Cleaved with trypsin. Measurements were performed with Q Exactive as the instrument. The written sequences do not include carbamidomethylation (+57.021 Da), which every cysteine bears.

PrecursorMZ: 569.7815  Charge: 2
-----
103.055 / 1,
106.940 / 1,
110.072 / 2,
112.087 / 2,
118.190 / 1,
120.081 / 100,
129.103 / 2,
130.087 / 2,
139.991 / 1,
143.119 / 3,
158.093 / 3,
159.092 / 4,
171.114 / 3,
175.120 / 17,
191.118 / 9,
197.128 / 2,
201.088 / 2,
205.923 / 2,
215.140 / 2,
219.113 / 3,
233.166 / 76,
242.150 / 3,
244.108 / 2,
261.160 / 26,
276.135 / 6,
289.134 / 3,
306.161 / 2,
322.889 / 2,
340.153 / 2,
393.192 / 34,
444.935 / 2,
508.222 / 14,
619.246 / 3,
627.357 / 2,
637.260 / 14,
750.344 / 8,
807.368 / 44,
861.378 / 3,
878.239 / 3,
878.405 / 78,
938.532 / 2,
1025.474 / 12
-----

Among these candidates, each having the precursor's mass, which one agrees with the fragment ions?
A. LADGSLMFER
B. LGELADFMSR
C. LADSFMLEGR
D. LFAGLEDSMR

LFAGLEDSMR, option D.

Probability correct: 99%
Labelled peaks:
112.087: Imm-R-NH3
120.081: Imm-F
143.119: internal GL-CO
158.093: y(1)-NH3
171.114: internal GL
175.120: y(1)
191.118: internal FA-CO
219.113: internal FA
233.166: a(2)
242.150: internal AGL
261.160: b(2)
276.135: internal FAG
289.134: y(2)-NH3
306.161: y(2)
393.192: y(3)
508.222: y(4)
619.246: y(5)-H2O
637.260: y(5)
750.344: y(6)
807.368: y(7)
861.378: y(8)-NH3
878.405: y(8)
1025.474: y(9)